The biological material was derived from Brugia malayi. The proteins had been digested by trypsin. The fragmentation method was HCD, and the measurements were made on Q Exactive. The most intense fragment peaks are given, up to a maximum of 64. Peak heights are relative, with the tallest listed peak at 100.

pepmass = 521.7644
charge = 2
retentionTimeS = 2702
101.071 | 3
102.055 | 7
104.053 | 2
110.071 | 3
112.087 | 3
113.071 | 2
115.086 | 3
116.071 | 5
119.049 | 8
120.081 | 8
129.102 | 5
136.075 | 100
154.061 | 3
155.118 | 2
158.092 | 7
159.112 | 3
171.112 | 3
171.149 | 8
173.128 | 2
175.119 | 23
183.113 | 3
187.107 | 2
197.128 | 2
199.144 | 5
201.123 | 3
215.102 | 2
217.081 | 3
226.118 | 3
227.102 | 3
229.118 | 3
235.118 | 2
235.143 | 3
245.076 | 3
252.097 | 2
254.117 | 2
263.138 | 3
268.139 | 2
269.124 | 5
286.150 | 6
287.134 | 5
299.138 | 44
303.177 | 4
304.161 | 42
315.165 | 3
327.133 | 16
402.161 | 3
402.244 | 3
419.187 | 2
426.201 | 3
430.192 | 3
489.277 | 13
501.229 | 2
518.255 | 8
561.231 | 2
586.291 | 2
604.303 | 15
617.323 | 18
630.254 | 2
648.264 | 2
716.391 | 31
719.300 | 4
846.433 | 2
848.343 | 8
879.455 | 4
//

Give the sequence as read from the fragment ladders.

The precursor's neutral mass is 1041.514 Da, given m/z 521.7644 and charge 2+.

y ions, from the C-terminus, starting at water plus a proton (19.018):
y1 175.119: +156.101 = R
y2 304.161: +129.042 = E
y3 419.187: +115.026 = D
y4 518.255: +99.068 = V
y5 617.323: +99.068 = V
y6 716.391: +99.068 = V
y7 879.455: +163.064 = Y
Taking the last y ion from MH+ leaves 163.07 = Y

With a proton (1.007) as the starting point, the b ladder from the N-terminus reads:
b2 327.133: +326.126 = maybe Y + Y
b3 426.201: +99.068 = V

Matched to YYVVVDER, 1041.513 Da calc.

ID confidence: very strong
Marked peaks:
136.08	Imm-Y
299.14	a2
304.16	y2
716.39	y6
175.12	y1
617.32	y5
327.13	b2
171.15	VV-CO internal
518.26	y4
158.09	y1-NH3
102.06	Imm-E
286.15	y2-H2O
199.14	VV internal
287.13	y2-NH3
879.46	y7
235.14	YV-CO internal
426.20	b3
263.14	YV internal
112.09	Imm-R-NH3
217.08	DE-CO internal
245.08	DE internal
402.16	y3-NH3
419.19	y3
187.11	VD-CO internal
215.10	VD internal
501.23	y4-NH3
Probable co-eluting peptide: KADDMSAELDSVQR, charge 3, m/z 522.25; its peaks: y2 303.18, b3 315.17, y3 402.24, b4 430.19, y4 489.28, b5 561.23, y5 604.30, b6 648.26, b7 719.30, y7 846.43, b8 848.34